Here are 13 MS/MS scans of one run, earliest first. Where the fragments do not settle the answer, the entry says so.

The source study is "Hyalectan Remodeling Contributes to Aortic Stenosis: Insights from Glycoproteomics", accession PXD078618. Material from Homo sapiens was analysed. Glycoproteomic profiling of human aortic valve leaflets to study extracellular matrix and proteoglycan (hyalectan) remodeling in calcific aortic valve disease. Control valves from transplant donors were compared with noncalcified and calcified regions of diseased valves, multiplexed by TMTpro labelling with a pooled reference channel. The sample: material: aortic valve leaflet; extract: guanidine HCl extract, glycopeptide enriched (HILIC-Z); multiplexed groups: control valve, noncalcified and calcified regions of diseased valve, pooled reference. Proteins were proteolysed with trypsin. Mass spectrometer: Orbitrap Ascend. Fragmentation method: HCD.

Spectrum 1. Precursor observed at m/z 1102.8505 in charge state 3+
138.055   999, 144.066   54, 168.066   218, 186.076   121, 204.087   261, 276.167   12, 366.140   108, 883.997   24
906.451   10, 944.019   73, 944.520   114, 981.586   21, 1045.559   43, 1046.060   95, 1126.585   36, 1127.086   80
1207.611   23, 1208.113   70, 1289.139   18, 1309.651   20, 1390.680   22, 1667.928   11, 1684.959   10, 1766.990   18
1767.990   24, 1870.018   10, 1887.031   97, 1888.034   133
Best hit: [TMTpro]-K[TMTpro]EDALN[Glycan:HexNAc4Hex5]ETR [high, 90%]
PTMs: a TMTpro tag on the N-terminus, a TMTpro tag on K1 and an N-glycan of composition HexNAc4Hex5 on N6; Chemical formula: C121[13C]14H226N20[15N]4O69; Precursor mass error: +1.0 ppm
Assigned peaks:
- 138.055: oxonium HexNAc fragment
- 144.066: oxonium HexNAc fragment
- 168.066: oxonium HexNAc-2H2O
- 186.076: oxonium HexNAc-H2O
- 204.087: oxonium HexNAc
- 276.167: y2
- 366.140: oxonium HexHexNAc
- 944.019: Y1++
- 944.520: Y1++ 13C
- 981.586: b3
- 1045.559: Y2++
- 1046.060: Y2++ 13C
- 1126.585: Y3++
- 1127.086: Y3++ 13C
- 1207.611: Y4++
- 1887.031: Y1
- 1888.034: Y1 13C

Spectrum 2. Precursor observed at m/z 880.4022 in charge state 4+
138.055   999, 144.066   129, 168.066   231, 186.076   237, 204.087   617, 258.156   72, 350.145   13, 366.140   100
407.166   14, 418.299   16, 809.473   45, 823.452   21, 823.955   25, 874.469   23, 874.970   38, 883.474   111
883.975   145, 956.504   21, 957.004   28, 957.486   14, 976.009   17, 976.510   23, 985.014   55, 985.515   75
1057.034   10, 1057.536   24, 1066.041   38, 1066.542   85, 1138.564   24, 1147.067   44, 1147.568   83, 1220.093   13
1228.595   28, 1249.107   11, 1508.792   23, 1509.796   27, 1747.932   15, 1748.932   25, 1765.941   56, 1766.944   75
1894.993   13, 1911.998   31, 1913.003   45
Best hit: [TMTpro]-LYLDHNNLTR, glycosylated (about 1956 Da of glycan, composition uncertain) [high, 90%]
Assigned peaks:
- 138.055: oxonium HexNAc fragment
- 144.066: oxonium HexNAc fragment
- 168.066: oxonium HexNAc-2H2O
- 186.076: oxonium HexNAc-H2O
- 204.087: oxonium HexNAc
- 258.156: y2-H2O
- 366.140: oxonium HexHexNAc
- 418.299: b1
- 809.473: b4
- 883.474: Y1++
- 883.975: Y1++ 13C
- 956.504: Y1+Fuc++
- 957.004: Y1+Fuc++ 13C
- 985.014: Y2++
- 985.515: Y2++ 13C
- 1066.041: Y3++
- 1066.542: Y3++ 13C
- 1147.067: Y4++
- 1147.568: Y4++ 13C
- 1765.941: Y1
- 1766.944: Y1 13C
- 1911.998: Y1+Fuc
- 1913.003: Y1+Fuc 13C

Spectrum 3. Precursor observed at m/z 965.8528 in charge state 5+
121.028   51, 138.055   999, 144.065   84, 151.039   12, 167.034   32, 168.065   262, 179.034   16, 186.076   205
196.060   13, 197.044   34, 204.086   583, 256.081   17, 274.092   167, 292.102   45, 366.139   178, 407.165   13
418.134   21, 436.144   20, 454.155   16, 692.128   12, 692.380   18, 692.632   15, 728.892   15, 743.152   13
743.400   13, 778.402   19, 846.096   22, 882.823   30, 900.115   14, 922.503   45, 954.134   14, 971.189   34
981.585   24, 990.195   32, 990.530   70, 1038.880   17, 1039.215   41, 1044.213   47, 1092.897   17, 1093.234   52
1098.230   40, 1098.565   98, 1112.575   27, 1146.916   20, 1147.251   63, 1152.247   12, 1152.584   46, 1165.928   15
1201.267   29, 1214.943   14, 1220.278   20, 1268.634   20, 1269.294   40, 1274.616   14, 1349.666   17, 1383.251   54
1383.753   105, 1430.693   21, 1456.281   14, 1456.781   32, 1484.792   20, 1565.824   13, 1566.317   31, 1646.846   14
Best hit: none found

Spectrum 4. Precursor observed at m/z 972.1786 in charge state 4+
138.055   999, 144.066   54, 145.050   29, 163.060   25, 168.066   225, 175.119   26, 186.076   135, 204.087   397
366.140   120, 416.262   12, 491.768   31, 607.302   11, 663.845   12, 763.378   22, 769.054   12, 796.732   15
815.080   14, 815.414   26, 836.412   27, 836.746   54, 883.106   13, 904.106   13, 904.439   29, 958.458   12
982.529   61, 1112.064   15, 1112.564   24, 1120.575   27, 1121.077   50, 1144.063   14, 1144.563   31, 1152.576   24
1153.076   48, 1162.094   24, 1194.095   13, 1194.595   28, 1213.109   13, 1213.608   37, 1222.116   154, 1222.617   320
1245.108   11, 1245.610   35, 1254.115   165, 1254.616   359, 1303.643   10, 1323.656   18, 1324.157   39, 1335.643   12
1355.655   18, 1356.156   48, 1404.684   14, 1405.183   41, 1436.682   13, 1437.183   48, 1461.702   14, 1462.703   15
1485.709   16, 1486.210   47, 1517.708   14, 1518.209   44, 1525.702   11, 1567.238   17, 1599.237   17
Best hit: [TMTpro]-RGTFTDC[Carbamidomethyl]ALAN[Glycan:HexNAc3Hex6]M[Oxidation]TEQIR [high, 90%]
PTMs: a TMTpro tag on the N-terminus, carbamidomethylation on C7, an N-glycan of composition HexNAc3Hex6 on N11 and oxidation on M12; Chemical formula: C149[13C]7H258N30[15N]2O77S2; Precursor mass error: -0.5 ppm
Assigned peaks:
- 138.055: oxonium HexNAc fragment
- 144.066: oxonium HexNAc fragment
- 168.066: oxonium HexNAc-2H2O
- 175.119: y1
- 186.076: oxonium HexNAc-H2O
- 204.087: oxonium HexNAc
- 366.140: oxonium HexHexNAc
- 416.262: y3
- 491.768: b6++
- 607.302: b8++
- 663.845: b9++
- 836.412: Y1+++
- 836.746: Y1+++ 13C
- 904.106: Y2+++
- 904.439: Y2+++ 13C
- 982.529: b6
- 1152.576: Y0++
- 1153.076: Y0++ 13C
- 1213.608: b8
- 1254.115: Y1++
- 1254.616: Y1++ 13C
- 1355.655: Y2++
- 1356.156: Y2++ 13C
- 1436.682: Y3++
- 1517.708: Y4++
- 1518.209: Y4++ 13C

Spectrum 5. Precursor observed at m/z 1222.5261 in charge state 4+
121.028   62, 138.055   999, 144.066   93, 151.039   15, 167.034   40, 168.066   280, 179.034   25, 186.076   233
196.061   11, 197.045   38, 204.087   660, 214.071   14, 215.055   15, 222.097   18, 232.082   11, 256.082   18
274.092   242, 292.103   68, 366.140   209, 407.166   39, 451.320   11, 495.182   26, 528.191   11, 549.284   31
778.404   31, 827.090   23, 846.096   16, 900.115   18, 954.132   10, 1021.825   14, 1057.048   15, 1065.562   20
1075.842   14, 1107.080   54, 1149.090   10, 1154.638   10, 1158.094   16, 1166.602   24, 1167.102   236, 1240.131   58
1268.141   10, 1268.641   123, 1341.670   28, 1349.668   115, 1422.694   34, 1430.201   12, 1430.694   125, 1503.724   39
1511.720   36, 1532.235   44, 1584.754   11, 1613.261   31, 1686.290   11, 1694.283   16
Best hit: [TMTpro]-EDALN[Glycan:HexNAc6Hex5Fuc1NeuAc2]ETRESETK[TMTpro] [high, 90%]
PTMs: a TMTpro tag on the N-terminus, an N-glycan of composition HexNAc6Hex5Fuc1NeuAc2 on N5 and a TMTpro tag on K13; Chemical formula: C182[13C]14H322N28[15N]4O109; Precursor mass error: -4.8 ppm
Assigned peaks:
- 138.055: oxonium HexNAc fragment
- 144.066: oxonium HexNAc fragment
- 168.066: oxonium HexNAc-2H2O
- 186.076: oxonium HexNAc-H2O
- 204.087: oxonium HexNAc
- 274.092: oxonium NeuAc-H2O
- 292.103: oxonium NeuAc
- 366.140: oxonium HexHexNAc
- 451.320: y1
- 528.191: oxonium Hex2HexNAc
- 549.284: b2
- 778.404: Y1+++
- 827.090: Y1+Fuc+++
- 846.096: Y2+++
- 900.115: Y3+++
- 954.132: Y4+++
- 1065.562: Y0++
- 1154.638: y7
- 1167.102: Y1++
- 1240.131: Y1+Fuc++
- 1268.641: Y2++
- 1341.670: Y2+Fuc++
- 1349.668: Y3++
- 1430.694: Y4++
- 1511.720: Y5++

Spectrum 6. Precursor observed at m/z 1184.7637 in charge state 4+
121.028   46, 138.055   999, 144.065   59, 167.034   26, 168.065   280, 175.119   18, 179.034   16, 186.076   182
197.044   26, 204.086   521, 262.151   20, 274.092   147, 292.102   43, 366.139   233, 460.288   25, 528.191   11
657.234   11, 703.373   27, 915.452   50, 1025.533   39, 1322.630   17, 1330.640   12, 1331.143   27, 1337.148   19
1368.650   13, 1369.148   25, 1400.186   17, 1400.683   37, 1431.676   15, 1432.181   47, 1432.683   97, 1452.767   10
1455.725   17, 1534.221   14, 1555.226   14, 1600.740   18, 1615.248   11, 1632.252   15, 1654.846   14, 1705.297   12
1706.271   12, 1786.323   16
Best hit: unidentified

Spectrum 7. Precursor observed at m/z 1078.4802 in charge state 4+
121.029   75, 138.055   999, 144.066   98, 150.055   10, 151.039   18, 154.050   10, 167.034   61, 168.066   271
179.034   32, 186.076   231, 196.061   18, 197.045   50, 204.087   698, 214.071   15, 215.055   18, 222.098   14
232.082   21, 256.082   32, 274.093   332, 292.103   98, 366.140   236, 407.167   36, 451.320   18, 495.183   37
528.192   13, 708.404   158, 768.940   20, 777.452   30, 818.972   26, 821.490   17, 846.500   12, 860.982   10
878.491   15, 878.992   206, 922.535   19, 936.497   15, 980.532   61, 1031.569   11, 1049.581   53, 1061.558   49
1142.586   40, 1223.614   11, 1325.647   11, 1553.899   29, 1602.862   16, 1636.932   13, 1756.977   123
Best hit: [TMTpro]-GGNVTLPC[Carbamidomethyl]K[TMTpro] carrying about 2757 Da of N-glycan of unsettled composition [high, 90%]
Assigned peaks:
- 138.055: oxonium HexNAc fragment
- 144.066: oxonium HexNAc fragment
- 168.066: oxonium HexNAc-2H2O
- 186.076: oxonium HexNAc-H2O
- 204.087: oxonium HexNAc
- 274.093: oxonium NeuAc-H2O
- 292.103: oxonium NeuAc
- 366.140: oxonium HexHexNAc
- 451.320: y1
- 528.192: oxonium Hex2HexNAc
- 708.404: y3
- 777.452: Y0++
- 821.490: y4
- 846.500: b6
- 878.992: Y1++
- 922.535: y5
- 980.532: Y2++
- 1061.558: Y3++
- 1142.586: Y4++
- 1223.614: Y5++
- 1553.899: Y0
- 1756.977: Y1

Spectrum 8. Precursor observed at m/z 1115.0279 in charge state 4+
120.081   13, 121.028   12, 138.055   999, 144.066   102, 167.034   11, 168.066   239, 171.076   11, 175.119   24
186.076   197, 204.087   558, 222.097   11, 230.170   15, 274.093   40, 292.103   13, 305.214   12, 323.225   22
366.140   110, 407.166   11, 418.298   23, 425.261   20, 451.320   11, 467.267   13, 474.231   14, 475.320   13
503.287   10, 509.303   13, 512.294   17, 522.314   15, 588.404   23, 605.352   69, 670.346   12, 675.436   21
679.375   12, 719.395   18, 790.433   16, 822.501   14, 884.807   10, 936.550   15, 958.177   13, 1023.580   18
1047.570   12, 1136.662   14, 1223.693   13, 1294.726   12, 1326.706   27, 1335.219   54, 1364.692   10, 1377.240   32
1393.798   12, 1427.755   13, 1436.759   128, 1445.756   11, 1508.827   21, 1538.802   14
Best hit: no reliable match

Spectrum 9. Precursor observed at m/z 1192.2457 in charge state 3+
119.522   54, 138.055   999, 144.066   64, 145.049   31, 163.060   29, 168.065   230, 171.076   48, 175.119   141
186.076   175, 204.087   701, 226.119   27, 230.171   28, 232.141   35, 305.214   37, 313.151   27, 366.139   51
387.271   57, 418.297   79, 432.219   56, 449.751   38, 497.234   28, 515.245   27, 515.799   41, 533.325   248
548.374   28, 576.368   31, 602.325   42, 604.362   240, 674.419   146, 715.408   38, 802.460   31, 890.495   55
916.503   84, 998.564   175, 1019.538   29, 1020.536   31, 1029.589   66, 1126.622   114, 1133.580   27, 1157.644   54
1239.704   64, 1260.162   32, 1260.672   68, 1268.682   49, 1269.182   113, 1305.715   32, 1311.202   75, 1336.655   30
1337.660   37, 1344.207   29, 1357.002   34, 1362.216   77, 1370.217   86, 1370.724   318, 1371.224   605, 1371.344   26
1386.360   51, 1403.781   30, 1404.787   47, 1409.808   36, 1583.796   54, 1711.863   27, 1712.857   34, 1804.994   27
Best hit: [TMTpro]-LDAPTNLQFVNETDSTVLVR plus an N-glycan near 1038 Da; its composition is open [high, 90%]
Assigned peaks:
- 138.055: oxonium HexNAc fragment
- 144.066: oxonium HexNAc fragment
- 168.065: oxonium HexNAc-2H2O
- 175.119: y1
- 186.076: oxonium HexNAc-H2O
- 204.087: oxonium HexNAc
- 305.214: intact tag
- 313.151: int. PTN
- 366.139: oxonium HexHexNAc
- 387.271: y3
- 418.297: b1
- 533.325: b2
- 576.368: a3
- 604.362: b3
- 674.419: y6
- 802.460: b5
- 890.495: y8
- 916.503: b6
- 1019.538: y9
- 1020.536: y9 13C
- 1029.589: b7
- 1133.580: y10
- 1157.644: b8
- 1268.682: Y0++
- 1269.182: Y0++ 13C
- 1370.217: Y1++
- 1403.781: b10
- 1404.787: b10 13C

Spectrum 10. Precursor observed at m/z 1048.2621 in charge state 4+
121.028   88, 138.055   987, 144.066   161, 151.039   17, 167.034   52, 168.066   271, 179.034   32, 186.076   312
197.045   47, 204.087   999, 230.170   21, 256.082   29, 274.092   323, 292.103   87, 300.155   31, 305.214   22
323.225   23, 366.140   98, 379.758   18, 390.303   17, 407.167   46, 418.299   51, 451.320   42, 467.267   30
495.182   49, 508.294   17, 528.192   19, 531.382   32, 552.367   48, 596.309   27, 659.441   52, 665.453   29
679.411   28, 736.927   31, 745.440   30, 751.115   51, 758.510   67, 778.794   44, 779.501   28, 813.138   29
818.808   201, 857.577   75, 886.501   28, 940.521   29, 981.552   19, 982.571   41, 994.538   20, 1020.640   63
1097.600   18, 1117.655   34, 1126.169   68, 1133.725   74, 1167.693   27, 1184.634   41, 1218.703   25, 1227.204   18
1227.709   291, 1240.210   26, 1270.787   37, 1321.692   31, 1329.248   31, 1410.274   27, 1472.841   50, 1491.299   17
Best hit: no reliable match

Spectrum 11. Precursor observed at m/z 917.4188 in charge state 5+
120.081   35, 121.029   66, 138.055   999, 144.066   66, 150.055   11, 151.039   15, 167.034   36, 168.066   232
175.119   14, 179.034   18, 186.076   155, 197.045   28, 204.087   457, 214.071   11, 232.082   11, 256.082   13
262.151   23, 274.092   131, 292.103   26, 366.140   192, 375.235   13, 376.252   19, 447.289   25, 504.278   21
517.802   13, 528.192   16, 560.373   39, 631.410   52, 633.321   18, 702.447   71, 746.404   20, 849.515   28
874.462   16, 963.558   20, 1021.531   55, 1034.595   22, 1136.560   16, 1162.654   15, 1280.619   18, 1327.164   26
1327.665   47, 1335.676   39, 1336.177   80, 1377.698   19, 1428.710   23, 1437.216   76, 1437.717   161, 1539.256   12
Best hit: no peptide assigned

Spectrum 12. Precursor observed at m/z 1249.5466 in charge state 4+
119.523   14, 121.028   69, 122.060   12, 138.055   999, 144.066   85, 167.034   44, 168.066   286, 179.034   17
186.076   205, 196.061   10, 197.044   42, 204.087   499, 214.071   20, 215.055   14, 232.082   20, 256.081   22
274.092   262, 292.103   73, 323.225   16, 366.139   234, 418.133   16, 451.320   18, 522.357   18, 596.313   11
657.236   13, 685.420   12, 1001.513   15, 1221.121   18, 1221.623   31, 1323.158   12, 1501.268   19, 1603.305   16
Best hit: none found

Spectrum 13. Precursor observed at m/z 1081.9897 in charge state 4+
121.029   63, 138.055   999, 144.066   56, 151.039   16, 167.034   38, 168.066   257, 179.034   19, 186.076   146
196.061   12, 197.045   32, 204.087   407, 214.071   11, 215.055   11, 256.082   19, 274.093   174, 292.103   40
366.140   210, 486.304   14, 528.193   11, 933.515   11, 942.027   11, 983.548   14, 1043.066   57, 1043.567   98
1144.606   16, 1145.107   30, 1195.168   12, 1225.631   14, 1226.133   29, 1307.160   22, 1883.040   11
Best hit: unknown